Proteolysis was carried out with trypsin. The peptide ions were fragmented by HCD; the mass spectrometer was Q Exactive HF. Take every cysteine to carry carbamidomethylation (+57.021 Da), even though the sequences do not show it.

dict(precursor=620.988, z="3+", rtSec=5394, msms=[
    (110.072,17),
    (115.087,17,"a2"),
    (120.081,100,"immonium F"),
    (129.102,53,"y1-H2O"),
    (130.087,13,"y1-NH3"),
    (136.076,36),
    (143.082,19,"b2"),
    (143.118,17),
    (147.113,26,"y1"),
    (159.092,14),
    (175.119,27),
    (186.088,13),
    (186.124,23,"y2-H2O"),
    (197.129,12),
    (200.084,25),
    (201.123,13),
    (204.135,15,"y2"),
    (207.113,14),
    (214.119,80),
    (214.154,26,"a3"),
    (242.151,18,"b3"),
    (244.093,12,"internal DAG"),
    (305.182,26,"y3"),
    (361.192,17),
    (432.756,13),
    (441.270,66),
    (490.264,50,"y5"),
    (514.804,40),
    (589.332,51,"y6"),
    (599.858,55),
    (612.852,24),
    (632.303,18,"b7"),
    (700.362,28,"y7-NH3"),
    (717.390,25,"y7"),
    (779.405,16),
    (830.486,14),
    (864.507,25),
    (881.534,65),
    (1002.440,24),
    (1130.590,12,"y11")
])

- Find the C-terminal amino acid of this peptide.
  Lysine (K).

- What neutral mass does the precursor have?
  The expression (m/z − 1.00728) × 3 evaluates to 1859.942 Da.

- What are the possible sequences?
  AAVDAGFVANDLQVGQTGK - 99%

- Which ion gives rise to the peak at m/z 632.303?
  m/z 632.303 is labelled b7, which refers to the first 7 residues (AAVDAGF), charge 1+.

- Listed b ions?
  b2, b3 and b7.

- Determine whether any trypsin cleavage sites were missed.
  No site was missed.

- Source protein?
  Uncharacterized protein (GEV33_002357, A0A8J6LIT0), residues 2369 to 2387.